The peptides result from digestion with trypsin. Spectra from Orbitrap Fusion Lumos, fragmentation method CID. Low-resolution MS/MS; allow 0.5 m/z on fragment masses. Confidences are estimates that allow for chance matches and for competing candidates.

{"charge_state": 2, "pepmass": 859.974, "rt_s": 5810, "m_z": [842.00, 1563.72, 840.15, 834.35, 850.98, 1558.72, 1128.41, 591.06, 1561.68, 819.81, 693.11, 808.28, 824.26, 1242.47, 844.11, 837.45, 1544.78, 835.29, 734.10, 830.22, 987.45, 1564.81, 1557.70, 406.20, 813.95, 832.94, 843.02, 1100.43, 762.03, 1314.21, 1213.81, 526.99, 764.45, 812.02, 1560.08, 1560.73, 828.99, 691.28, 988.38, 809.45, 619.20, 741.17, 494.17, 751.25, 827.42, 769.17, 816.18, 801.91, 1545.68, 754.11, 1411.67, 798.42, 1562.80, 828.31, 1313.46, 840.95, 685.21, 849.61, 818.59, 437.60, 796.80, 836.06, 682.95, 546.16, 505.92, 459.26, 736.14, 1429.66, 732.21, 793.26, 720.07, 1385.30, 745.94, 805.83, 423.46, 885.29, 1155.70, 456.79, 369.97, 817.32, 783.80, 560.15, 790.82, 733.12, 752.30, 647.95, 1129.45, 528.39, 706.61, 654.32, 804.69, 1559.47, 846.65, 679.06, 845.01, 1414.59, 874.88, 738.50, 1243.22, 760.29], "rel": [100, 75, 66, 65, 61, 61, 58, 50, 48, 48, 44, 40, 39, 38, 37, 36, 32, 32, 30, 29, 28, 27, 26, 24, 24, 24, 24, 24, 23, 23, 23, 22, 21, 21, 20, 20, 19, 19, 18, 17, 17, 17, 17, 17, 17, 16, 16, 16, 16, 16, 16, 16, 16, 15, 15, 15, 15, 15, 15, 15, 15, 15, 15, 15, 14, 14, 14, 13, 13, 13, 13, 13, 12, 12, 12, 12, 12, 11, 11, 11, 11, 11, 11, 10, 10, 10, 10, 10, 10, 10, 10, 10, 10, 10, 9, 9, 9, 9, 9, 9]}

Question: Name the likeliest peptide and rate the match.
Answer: [TMTpro]-TANPWLILSEDR
Match confidence: confident
Also possible: -

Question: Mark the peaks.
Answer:
  406.20 b1+
  459.26 b2-H2O+
  505.92 y4+
  591.06 b3+
  619.20 y5+
  732.21 y6+
  850.98 precursor-H2O++
  987.45 b6+
  988.38 b6+ M+1
  1100.43 b7+
  1128.41 y9+
  1129.45 y9+ M+1
  1242.47 y10+
  1313.46 y11+
  1411.67 b10-H2O+
  1429.66 b10+
  1544.78 b11+
  1545.68 b11+ M+1

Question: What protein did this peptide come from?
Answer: E3 ubiquitin-protein ligase TRIM21 (TRIM21, P19474), residues 295 to 306.

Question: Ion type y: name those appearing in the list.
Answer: y4, y5, y6, y9, y10 and y11.